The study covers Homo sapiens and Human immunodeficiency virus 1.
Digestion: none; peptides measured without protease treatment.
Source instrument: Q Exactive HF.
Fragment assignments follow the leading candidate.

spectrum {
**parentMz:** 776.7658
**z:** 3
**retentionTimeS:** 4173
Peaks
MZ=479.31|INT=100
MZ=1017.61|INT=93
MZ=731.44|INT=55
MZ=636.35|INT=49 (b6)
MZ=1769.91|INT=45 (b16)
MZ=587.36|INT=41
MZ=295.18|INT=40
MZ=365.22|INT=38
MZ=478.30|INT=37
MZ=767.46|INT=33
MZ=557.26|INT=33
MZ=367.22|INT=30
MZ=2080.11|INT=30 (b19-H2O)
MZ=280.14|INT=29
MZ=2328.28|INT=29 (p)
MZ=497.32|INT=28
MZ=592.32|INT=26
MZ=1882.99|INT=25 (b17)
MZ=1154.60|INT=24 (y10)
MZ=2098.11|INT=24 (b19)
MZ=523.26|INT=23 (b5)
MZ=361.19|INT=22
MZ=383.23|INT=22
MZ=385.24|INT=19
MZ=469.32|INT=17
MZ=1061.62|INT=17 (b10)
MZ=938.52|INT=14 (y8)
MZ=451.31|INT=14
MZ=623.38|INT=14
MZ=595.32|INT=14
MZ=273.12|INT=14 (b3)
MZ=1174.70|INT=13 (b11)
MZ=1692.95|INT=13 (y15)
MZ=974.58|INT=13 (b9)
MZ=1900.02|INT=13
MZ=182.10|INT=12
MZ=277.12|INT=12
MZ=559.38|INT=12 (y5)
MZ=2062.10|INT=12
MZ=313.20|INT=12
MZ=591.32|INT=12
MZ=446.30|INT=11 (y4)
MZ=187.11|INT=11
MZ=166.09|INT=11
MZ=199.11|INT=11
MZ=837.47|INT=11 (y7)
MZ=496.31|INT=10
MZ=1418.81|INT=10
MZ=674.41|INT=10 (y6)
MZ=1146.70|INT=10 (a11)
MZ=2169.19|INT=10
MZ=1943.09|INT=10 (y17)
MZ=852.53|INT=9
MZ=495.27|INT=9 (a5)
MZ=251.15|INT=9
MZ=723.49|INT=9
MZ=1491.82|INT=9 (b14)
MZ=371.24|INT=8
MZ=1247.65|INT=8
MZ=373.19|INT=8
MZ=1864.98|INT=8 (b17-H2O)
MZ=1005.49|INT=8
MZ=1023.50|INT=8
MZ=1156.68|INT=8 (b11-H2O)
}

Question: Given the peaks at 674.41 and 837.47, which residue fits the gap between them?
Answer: The difference is 163.06, which corresponds to tyrosine (Y), residue mass 163.06.

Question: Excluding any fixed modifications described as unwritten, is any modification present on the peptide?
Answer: Negative.

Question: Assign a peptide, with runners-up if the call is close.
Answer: SANLHLPKLSISETYDLKSVL
Estimated confidence: high

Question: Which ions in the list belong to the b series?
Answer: b3, b5, b6, b9, b10, b11, b14, b16, b17 and b19.

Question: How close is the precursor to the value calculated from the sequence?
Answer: Calculated m/z: 776.7652; error: +0.8 ppm.